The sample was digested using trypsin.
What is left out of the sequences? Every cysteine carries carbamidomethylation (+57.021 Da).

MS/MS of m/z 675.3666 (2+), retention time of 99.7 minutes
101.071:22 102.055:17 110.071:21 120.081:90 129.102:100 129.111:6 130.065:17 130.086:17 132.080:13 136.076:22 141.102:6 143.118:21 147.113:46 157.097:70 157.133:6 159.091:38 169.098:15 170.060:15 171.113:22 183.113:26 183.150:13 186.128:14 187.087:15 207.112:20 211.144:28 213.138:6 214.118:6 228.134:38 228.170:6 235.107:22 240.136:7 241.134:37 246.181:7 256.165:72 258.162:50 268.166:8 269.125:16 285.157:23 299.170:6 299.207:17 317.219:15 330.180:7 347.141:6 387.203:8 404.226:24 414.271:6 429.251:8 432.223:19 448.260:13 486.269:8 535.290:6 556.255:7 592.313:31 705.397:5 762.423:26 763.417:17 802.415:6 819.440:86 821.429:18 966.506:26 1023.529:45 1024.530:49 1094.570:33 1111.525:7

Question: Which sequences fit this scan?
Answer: VGVAGFGGLGSMAVK
P(correct): 99%

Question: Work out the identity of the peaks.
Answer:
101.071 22 unknown
102.055 17 unknown
110.071 21 unknown
120.081 90 imm(F)
129.102 100 a2
129.111 6 unknown
130.065 17 unknown
130.086 17 y1-NH3
132.080 13 unknown
136.076 22 unknown
141.102 6 unknown
143.118 21 internal VA-CO
147.113 46 y1
157.097 70 b2
157.133 6 unknown
159.091 38 unknown
169.098 15 unknown
170.060 15 unknown
171.113 22 internal VA
183.113 26 unknown
183.150 13 unknown
186.128 14 unknown
187.087 15 unknown
207.112 20 unknown
211.144 28 unknown
213.138 6 unknown
214.118 6 unknown
228.134 38 internal GVA
228.170 6 a3
235.107 22 unknown
240.136 7 unknown
241.134 37 unknown
246.181 7 y2
256.165 72 b3
258.162 50 unknown
268.166 8 unknown
269.125 16 unknown
285.157 23 internal GVAG
299.170 6 unknown
299.207 17 y3-H2O
317.219 15 y3
330.180 7 unknown
347.141 6 internal GSMA
387.203 8 unknown
404.226 24 unknown
414.271 6 unknown
429.251 8 unknown
432.223 19 unknown
448.260 13 y4
486.269 8 unknown
535.290 6 y5
556.255 7 unknown
592.313 31 y6
705.397 5 y7
762.423 26 y8
763.417 17 unknown
802.415 6 y9-NH3
819.440 86 y9
821.429 18 unknown
966.506 26 y10
1023.529 45 y11
1024.530 49 y11 isotope
1094.570 33 y12
1111.525 7 unknown

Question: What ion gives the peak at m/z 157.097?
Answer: Ion b2 is the peak at m/z 157.097: the first 2 residues (VG), charge 1+.

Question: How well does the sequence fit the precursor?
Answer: The m/z calculates to 675.3659, so the error is +1.0 ppm.

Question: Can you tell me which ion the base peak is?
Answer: Peak m/z 129.102 -> a2: the first 2 residues (VG), charge 1+, minus CO.

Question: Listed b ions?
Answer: b2 and b3.